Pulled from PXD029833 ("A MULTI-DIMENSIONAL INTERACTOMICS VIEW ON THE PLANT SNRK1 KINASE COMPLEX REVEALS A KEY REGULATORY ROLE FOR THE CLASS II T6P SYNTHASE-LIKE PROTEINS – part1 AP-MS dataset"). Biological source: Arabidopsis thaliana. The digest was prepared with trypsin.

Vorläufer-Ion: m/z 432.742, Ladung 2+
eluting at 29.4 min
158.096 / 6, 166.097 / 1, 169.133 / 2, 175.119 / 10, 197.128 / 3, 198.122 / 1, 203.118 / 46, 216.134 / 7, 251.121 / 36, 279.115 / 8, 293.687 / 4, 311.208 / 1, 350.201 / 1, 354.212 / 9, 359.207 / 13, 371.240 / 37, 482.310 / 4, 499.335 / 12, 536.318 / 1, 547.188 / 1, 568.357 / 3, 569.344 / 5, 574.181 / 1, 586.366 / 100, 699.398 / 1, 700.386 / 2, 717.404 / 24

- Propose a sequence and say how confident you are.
  FMSKPVR - confident, 99%

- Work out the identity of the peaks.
  175.119 [y1], 371.240 [y3], 499.335 [y4], 586.366 [y5], 293.687 [y5(2+)], 717.404 [y6], 359.207 [y6(2+)], 279.115 [b2], 354.212 [y3-NH3], 482.310 [y4-NH3], 568.357 [y5-H2O], 569.344 [y5-NH3], 699.398 [y6-H2O], 700.386 [y6-NH3], 350.201 [y6-H2O(2+)], 251.121 [a2], 169.133 [internal-PV-CO], 197.128 [internal-PV], 198.122 [internal-SK-H2O], 216.134 [internal-SK]

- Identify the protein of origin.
  Eukaryotic initiation factor 4A-1 (EIF4A1, P41376), residues 233 to 239 (other genes whose proteins hold it: 5).

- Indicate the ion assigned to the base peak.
  The ion at m/z 586.366 is y5, corresponding to the last 5 residues (SKPVR), charge 1+.

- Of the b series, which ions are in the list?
  b2.